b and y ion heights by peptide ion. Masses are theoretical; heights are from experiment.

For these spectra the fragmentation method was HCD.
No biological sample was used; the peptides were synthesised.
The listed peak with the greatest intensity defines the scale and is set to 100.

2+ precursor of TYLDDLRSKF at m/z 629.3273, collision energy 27
166.086 [100] (y1+); 265.118 [86] (b2+); 294.181 [2] (y2+);
378.202 [9] (b3+); 381.213 [3] (y3+); 383.216 [2] (y6++);
440.730 [2] (y7++); 493.229 [4] (b4+); 497.272 [41] (y8++);
537.314 [5] (y4+); 546.788 [25] (b9++); 578.803 [23] (y9++);
608.256 [3] (b5+); 650.398 [20] (y5+); 765.425 [17] (y6+);
877.441 [4] (b7+); 880.452 [47] (y7+); 964.473 [2] (b8+);
993.536 [76] (y8+); 1092.568 [13] (b9+); 1156.600 [2] (y9+)

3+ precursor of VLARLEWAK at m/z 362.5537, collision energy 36
147.113 [90] (y1+); 213.160 [6] (b2+); 218.150 [43] (y2+);
404.229 [12] (y3+); 437.251 [10] (y7++); 440.298 [1] (b4+);
470.274 [100] (b8++); 493.793 [8] (y8++); 533.272 [3] (y4+);
646.356 [5] (y5+); 682.425 [3] (b6+); 802.457 [2] (y6+);
873.494 [5] (y7+)

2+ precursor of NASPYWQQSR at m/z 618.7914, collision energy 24
175.119 [1] (y1+); 186.087 [48] (b2+); 262.151 [2] (y2+);
273.119 [16] (b3+); 370.172 [1] (b4+); 390.210 [5] (y3+);
434.209 [2] (y6++); 482.735 [62] (y7++); 518.268 [10] (y4+);
526.251 [41] (y8++); 533.235 [1] (b5+); 561.770 [1] (y9++);
704.347 [13] (y5+); 719.315 [2] (b6+); 847.373 [1] (b7+);
867.411 [7] (y6+); 964.464 [100] (y7+); 1051.496 [26] (y8+);
1122.533 [1] (y9+)

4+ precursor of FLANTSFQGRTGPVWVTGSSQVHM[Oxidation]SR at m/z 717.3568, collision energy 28
175.119 [7] (y1+); 261.160 [73] (b2+); 273.626 [3] (y4++);
332.197 [12] (b3+); 409.186 [5] (y3+); 430.706 [4] (y7++);
474.222 [3] (y8++); 502.733 [8] (y9++); 546.245 [16] (y4+);
553.256 [19] (y10++); 602.791 [11] (y11++); 645.314 [9] (y5+);
653.327 [10] (y18+++); 695.830 [14] (y12++); 696.013 [8] (y19+++);
738.883 [5] (b14++); 745.036 [12] (y20+++); 745.364 [16] (y13++);
773.372 [5] (y6+); 774.047 [24] (y21+++); 807.729 [20] (y22+++);
845.743 [37] (y23+++); 869.422 [100] (y24+++); 907.117 [9] (y25+++);
947.436 [10] (y8+); 1004.458 [16] (y9+); 1105.505 [25] (y10+);
1204.574 [6] (y11+)

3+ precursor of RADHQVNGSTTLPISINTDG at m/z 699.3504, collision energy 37
191.066 [33] (y2+); 292.114 [22] (y3+); 304.649 [100] (b5++);
343.172 [65] (b3+); 354.183 [31] (b6++); 406.157 [10] (y4+);
411.204 [64] (b7++); 439.715 [74] (b8++); 480.231 [84] (b4+);
483.231 [62] (b9++); 533.755 [34] (b10++); 584.279 [71] (b11++);
608.290 [54] (b5+); 640.821 [46] (b12++); 689.347 [22] (b13++);
707.358 [61] (b6+); 816.410 [29] (y8+); 821.401 [34] (b7+);
878.423 [28] (b8+); 965.455 [10] (b9+); 1066.502 [11] (b10+);
1167.550 [27] (b11+); 1280.634 [85] (b12+)

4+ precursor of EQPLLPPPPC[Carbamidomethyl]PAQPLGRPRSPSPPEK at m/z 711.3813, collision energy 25
147.113 [1] (y1+); 258.108 [7] (b2+); 355.161 [1] (b3+);
371.193 [1] (y7++); 468.245 [3] (b4+); 571.985 [1] (y16+++);
581.329 [8] (b5+); 657.679 [1] (y18+++); 678.382 [1] (b6+);
690.030 [12] (y19+++); 709.399 [1] (y13++); 722.381 [11] (y20+++);
741.378 [1] (y7+); 754.732 [100] (y21+++); 775.435 [1] (b7+);
792.427 [4] (y22+++); 857.473 [2] (y16++); 862.472 [3] (y24+++);
937.489 [1] (y17++); 986.015 [2] (y18++); 1034.542 [3] (y19++);
1083.068 [3] (y20++); 1131.594 [4] (y21++)

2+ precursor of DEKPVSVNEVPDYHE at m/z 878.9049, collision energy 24
148.060 [3] (y1+); 245.077 [5] (b2+); 285.119 [33] (y2+);
373.172 [14] (b3+); 448.183 [41] (y3+); 470.225 [5] (b4+);
563.210 [4] (y4+); 569.293 [17] (b5+); 656.325 [5] (b6+);
660.262 [100] (y5+); 692.823 [31] (y12++); 755.393 [14] (b7+);
756.870 [53] (y13++); 759.331 [20] (y6+); 805.378 [46] (b14++);
821.391 [47] (y14++); 869.436 [13] (b8+); 888.373 [4] (y7+);
998.479 [11] (b9+); 1002.416 [25] (y8+); 1097.547 [40] (b10+);
1101.485 [10] (y9+); 1188.517 [20] (y10+); 1287.585 [4] (y11+);
1309.627 [13] (b12+); 1384.638 [55] (y12+); 1472.690 [7] (b13+)

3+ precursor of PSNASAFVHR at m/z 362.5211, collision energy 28
156.593 [13] (y2++); 175.119 [40] (y1+); 185.092 [11] (b2+);
206.127 [15] (y3++); 279.661 [22] (y4++); 299.135 [20] (b3+);
312.178 [94] (y2+); 315.180 [10] (y5++); 358.696 [8] (y6++);
370.172 [28] (b4+); 394.214 [13] (y7++); 411.246 [100] (y3+);
451.236 [6] (y8++); 457.204 [14] (b5+); 494.752 [10] (y9++);
528.241 [20] (b6+); 558.315 [73] (y4+); 629.352 [44] (y5+);
675.310 [5] (b7+); 716.384 [40] (y6+); 787.421 [22] (y7+)

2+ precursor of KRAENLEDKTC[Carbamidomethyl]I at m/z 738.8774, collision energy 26
292.133 [68] (y2+); 393.180 [33] (y3+); 521.275 [49] (y4+);
542.791 [34] (b9++); 593.315 [85] (b10++); 636.302 [30] (y5+);
673.330 [100] (b11++); 712.410 [19] (b6+); 841.453 [37] (b7+);
956.480 [78] (b8+); 1084.575 [49] (b9+)

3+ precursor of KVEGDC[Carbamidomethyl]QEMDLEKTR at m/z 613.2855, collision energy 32
175.119 [18] (y1+); 202.634 [4] (y3++); 228.171 [14] (b2+);
265.134 [1] (b5++); 267.156 [2] (y4++); 276.167 [26] (y2+);
323.698 [23] (y5++); 345.150 [8] (b6++); 357.213 [20] (b3+);
381.211 [17] (y6++); 404.262 [47] (y3+); 409.179 [6] (b7++);
414.235 [3] (b4+); 446.731 [23] (y7++); 473.700 [12] (b8++);
511.253 [11] (y8++); 529.262 [27] (b5+); 533.304 [61] (y4+);
575.282 [3] (y9++); 596.734 [5] (b10++); 646.388 [63] (y5+);
655.297 [29] (y10++); 689.292 [21] (b6+); 712.811 [10] (y11++);
741.322 [45] (y12++); 761.415 [100] (y6+); 781.845 [1] (b13++);
805.843 [85] (y13++); 817.351 [27] (b7+); 855.377 [54] (y14++);
892.456 [72] (y7+); 946.393 [35] (b8+); 1021.498 [39] (y8+);
1077.434 [4] (b9+); 1149.557 [8] (y9+); 1192.461 [16] (b10+);
1305.545 [1] (b11+); 1309.588 [2] (y10+); 1481.636 [2] (y12+)